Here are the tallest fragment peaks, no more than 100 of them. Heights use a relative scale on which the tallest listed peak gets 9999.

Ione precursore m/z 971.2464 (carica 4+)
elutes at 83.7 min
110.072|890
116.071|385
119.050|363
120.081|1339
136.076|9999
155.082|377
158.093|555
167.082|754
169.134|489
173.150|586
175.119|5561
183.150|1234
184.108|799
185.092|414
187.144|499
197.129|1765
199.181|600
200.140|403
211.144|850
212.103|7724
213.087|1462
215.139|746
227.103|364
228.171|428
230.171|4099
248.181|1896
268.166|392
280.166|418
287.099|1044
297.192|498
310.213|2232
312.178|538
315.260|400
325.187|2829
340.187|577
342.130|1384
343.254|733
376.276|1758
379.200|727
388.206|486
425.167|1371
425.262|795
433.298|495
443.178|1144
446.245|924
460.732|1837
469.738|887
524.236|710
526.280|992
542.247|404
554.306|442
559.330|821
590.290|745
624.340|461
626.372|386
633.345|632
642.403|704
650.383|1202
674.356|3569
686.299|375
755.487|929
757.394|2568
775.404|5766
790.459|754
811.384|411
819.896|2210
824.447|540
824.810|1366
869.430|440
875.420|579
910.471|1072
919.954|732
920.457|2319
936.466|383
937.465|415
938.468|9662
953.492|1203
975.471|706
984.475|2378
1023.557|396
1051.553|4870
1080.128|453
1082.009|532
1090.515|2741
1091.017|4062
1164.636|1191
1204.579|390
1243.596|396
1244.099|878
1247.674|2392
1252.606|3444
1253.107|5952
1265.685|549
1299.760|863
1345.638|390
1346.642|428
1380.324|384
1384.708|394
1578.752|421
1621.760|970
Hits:
* [+229.1629]-SELDTYLLTLPNLPDETVPLGSSEDENREIHR - near certain
Mods: a TMT 6/10/11-plex tag on the N-terminus
Formula: C165[13C]4H270N43[15N]O60
Calculated monoisotopic mass: 3880.9533 Da
Precursor mass error: +0.8 ppm
Intensity explained: 78%
Bond coverage: 20 of 31
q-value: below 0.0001
Observed mass: 3880.956 Da
Order not fixed by the main ion series: S1-E2, P11-L13, P14-D15, P19-D25, N27-R28
Fragment assignments: 175.119 y1 | 312.178 y2 | 425.262 y3 | 554.306 y4 | 824.447 y6 | 953.492 y7 | 819.896 y14²⁺ | 869.430 y15²⁺ | 919.954 y16²⁺ | 984.475 y17²⁺ | 1090.515 y19²⁺ | 1252.606 y22²⁺ | 446.245 b2 | 559.330 b3 | 674.356 b4 | 775.404 b5 | 938.468 b6 | 1051.553 b7 | 1164.636 b8 | 1265.685 b9 | 158.093 y1-NH3 | 936.466 y7-NH3 | 1621.760 y14-NH3 | 811.384 y14-NH3²⁺ | 975.471 y17-H2O²⁺ | 1082.009 y19-NH3²⁺ | 1243.596 y22-H2O²⁺ | 1244.099 y22-NH3²⁺ | 757.394 b5-H2O | 920.457 b6-H2O | 1247.674 b9-H2O | 910.471 a6 | 1023.557 a7 | 169.134 internal VP-CO | 183.150 internal LP-CO | 184.108 internal PN-CO | 185.092 internal PD-CO | 187.144 internal LT-CO | 197.129 internal VP | 211.144 internal LP | 212.103 internal PN | 213.087 internal PD | 215.139 internal LT | 268.166 internal PLG | 310.213 internal VPL | 325.187 internal LPN | 342.130 internal PDE | 443.178 internal PDET | 542.247 internal PDETV | 110.072 Imm-H | 136.076 Imm-Y | 230.171 tag ion | 937.465 y7-NH3 iso1 | 1091.017 y19²⁺ iso1 | 1253.107 y22²⁺ iso1

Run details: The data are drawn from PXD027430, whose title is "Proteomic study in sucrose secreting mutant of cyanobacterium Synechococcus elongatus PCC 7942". The sample derives from Synechococcus elongatus PCC 7942 = FACHB-805. Sample details: strain: PCC 7942. The protease used was trypsin. Note that the instrument was Q Exactive HF.